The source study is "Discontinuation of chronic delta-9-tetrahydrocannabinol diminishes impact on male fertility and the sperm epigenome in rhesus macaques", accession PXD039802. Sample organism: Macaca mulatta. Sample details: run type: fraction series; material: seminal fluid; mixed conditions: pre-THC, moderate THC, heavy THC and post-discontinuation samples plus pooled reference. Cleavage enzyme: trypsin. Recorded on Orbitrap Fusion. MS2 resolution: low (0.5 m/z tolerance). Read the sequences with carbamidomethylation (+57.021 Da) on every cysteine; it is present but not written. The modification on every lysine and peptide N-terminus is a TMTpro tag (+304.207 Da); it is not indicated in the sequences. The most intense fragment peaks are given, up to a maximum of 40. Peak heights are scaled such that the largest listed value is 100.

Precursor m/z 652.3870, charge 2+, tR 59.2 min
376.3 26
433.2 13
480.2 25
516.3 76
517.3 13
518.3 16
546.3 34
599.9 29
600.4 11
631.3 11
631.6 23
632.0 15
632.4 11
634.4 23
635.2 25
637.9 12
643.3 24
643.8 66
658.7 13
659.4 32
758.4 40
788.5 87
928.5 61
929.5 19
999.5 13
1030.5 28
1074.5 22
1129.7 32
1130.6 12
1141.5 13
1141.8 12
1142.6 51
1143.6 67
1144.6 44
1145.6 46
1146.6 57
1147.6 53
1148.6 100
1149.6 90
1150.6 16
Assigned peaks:
516.3,y(5)
758.4,y(7) +LE
928.5,y(9) +GI
376.3,b(1) +A
433.2,b(2) +G
546.3,b(3) +I
659.4,b(4) +L
788.5,b(5) +E
1030.5,b(8) +NGA
1129.7,b(9) +V
518.3,a(3)
643.8,precursor-H2O 2+
517.3,y(5) isotope
929.5,y(9) isotope
1130.6,b(9) isotope
Best candidate: AGILENGAVR
Reliability: secure
Alternatives: n/a
PTMs: only the fixed ones
Formula: C50[13C]7H99N15[15N]2O17
Theoretical neutral mass: 1302.7580 Da
Error: +1.1 ppm
Matched intensity: 41%
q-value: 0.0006
Neutral mass: 1302.759 Da
Cleavage: one end was not made by the enzyme
Stretches of unproven order: N6-A8